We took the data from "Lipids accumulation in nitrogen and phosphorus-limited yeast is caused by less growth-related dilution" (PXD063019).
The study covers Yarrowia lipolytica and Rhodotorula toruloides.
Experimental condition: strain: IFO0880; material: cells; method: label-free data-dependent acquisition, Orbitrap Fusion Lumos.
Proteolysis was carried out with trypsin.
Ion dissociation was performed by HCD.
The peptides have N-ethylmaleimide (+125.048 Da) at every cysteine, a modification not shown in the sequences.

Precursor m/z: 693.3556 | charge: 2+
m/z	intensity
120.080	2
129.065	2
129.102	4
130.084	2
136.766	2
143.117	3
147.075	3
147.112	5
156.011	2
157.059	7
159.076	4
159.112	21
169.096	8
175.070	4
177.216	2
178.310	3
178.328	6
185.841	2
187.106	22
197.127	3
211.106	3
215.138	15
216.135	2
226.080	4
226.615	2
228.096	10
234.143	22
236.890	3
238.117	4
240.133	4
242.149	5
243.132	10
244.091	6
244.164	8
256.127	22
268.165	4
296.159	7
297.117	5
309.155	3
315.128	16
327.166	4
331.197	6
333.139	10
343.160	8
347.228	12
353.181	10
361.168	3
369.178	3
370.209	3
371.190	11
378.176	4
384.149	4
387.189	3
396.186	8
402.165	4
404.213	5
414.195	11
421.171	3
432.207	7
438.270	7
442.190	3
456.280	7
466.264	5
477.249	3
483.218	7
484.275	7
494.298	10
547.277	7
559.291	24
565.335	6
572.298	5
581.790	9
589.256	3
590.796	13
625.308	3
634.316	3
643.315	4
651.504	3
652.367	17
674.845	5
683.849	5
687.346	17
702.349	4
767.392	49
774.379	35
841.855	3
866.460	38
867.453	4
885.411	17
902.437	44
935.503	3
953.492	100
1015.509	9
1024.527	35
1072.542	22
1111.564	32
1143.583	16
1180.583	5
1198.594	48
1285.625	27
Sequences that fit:
1) ELAGIQSGAPMSPK [confident]
Backbone bonds with an ion: 10 of 13
Interpreted peaks: y1-H2O at 129.10; y1-NH3 at 130.08; y1 at 147.11; a2 at 215.14; int LAG at 242.15; b2 at 243.13; y2 at 244.16; b3-H2O at 296.16; y3 at 331.20; b4-H2O at 353.18; int AGIQ at 370.21; b4 at 371.19; a5 at 456.28; b5-H2O at 466.26; b5 at 484.28; y5 at 559.29; y12(2+) at 572.30; y7 at 687.35; y8 at 774.38; y9-NH3 at 885.41; y9 at 902.44; y10 at 1015.51; y11 at 1072.54; y12 at 1143.58
Probably mixed in: VSSSASVDSAFISK [z=2] - b2 at 187.11; y2 at 234.14; y3 at 347.23; b4 at 361.17; b5 at 432.21; y4 at 494.30; y5 at 565.34; y6 at 652.37; y7 at 767.39; y8 at 866.46; y9 at 953.49; y10 at 1024.53; y11 at 1111.56; y12 at 1198.59; y13 at 1285.63